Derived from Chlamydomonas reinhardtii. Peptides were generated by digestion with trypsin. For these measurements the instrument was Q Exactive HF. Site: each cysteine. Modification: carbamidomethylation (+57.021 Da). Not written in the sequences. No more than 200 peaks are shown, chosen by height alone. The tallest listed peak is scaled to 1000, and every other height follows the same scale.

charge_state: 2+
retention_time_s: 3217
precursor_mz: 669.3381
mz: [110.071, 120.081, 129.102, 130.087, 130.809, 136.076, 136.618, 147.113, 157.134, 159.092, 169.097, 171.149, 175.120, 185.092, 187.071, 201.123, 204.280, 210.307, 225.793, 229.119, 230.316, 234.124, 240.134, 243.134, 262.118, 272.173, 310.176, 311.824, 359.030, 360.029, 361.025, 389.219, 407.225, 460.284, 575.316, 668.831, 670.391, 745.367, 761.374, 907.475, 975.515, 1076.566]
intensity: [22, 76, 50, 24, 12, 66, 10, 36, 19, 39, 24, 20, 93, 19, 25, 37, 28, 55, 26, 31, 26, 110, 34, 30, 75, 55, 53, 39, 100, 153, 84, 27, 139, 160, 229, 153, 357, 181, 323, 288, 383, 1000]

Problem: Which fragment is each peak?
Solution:
175.120: y1 +R
460.284: y4 +LTA
575.316: y5 +D
761.374: y7 +AD
975.515: y9 +TL
1076.566: y10 +T
262.118: b2 +NF
745.367: b7-H2O
234.124: a2
187.071: int AD
201.123: int DL-CO
229.119: int DL
120.081: Imm-F

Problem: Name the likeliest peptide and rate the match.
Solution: NFTTLADDLTAR (0.99)

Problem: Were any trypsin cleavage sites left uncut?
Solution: No, none.

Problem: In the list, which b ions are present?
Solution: b2.

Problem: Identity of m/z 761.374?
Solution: The peak at m/z 761.374 is assigned to y7, which represents the last 7 residues (ADDLTAR), charge 1+.